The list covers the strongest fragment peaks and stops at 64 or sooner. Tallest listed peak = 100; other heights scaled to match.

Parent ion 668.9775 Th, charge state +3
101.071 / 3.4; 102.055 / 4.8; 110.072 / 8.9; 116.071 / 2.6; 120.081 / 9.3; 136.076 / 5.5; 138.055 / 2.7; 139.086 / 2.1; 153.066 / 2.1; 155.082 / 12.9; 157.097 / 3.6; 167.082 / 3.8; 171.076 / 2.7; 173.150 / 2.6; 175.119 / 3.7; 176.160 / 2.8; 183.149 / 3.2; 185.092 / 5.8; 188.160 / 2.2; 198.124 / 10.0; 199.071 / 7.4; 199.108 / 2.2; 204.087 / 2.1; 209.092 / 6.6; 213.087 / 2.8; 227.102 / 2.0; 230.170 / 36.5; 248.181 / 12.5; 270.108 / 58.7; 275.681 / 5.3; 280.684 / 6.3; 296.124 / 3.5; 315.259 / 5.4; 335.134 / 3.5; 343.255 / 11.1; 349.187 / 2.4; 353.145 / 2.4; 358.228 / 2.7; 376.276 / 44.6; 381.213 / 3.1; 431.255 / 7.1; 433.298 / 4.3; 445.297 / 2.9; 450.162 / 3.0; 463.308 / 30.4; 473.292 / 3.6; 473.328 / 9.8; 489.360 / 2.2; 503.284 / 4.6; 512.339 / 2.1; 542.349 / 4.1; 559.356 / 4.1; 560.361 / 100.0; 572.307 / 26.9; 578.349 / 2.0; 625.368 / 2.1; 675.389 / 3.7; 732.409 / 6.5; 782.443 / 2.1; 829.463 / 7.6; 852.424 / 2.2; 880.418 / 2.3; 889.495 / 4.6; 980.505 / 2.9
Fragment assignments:
560.361  y3
270.108  int(PGD)
376.276  y1
230.170  whole tag
463.308  y2
572.307  b3-H3PO4
155.082  int(PG)
343.255  b1
829.463  y6
209.092  int(EP-H2O)
732.409  y5
280.684  y3^2
185.092  int(PS)
315.259  a1
102.055  imm. E
503.284  b2
542.349  y3-H2O
167.082  int(PS-H2O)
675.389  y4
157.097  int(PS-CO)
445.297  y2-H2O
213.087  int(DP)
880.418  b5
852.424  a5
199.108  int(EP-CO)
782.443  b5-H3PO4
227.102  int(EP)
Proposed sequence: (tmt)-LC(cam)S(ph)PLS(ph)EPGDPSK(tmt)
Estimated confidence: firm, 99%
Modifications: a TMT 6/10/11-plex tag on the N-terminus, carbamidomethylation on C2, phosphorylation on S3, phosphorylation on S6 and a TMT 6/10/11-plex tag on K13 | Elemental formula: C74[13C]8H137N17[15N]2O32P2S | Calculated mass: 2003.9082 Da | Precursor error: +1.2 ppm | Share of listed intensity explained: 72% | Bonds covered: 9 of 12 | Organism: Homo sapiens | Order not fixed by the main ion series: S3-L5, S6-E7

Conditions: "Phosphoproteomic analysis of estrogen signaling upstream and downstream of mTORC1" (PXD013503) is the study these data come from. This one is from Homo sapiens. Experimental condition: strain: MCF-7; material: cells; mixed conditions: estrogen; estrogen plus rapamycin. The instrument was Q Exactive.